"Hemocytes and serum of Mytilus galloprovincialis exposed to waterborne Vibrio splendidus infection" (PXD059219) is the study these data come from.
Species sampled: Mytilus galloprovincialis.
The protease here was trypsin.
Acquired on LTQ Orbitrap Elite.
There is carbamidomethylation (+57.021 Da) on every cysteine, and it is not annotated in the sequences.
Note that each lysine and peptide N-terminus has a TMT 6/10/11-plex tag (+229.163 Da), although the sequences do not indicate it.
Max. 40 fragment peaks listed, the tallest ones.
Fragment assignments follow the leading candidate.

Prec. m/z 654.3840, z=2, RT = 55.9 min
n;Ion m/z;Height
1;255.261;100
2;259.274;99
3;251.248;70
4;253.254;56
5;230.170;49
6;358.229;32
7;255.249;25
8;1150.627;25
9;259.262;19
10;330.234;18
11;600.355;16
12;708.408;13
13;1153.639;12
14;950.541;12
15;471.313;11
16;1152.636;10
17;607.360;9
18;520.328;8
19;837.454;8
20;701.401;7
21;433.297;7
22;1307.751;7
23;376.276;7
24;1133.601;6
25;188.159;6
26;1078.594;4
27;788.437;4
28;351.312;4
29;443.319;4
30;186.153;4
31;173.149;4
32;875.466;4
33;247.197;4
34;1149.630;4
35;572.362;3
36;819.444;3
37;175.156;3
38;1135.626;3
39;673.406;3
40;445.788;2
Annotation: 230.170 -> tag ion, 330.234 -> a1, 358.229 -> b1, 376.276 -> y1, 433.297 -> y2, 443.319 -> a2, 471.313 -> b2, 520.328 -> y3, 572.362 -> a3, 600.355 -> b3, 607.360 -> y4, 673.406 -> a4, 701.401 -> b4, 708.408 -> y5, 788.437 -> b5, 819.444 -> y6-H2O, 837.454 -> y6, 875.466 -> b6, 950.541 -> y7, 1307.751 -> precursor
Putative IDs:
#1 QLETSSGK: 99%
Modifications: only the fixed ones
Chemical formula: C50[13C]8H100N12[15N]2O19
Error: +2.8 ppm
Protein: LIM zinc-binding domain-containing protein (MGAL_10B005440, A0A8B6GV25)
Location: 478-485
Measured neutral mass: 1306.753 Da
Order not fixed by the main ion series: none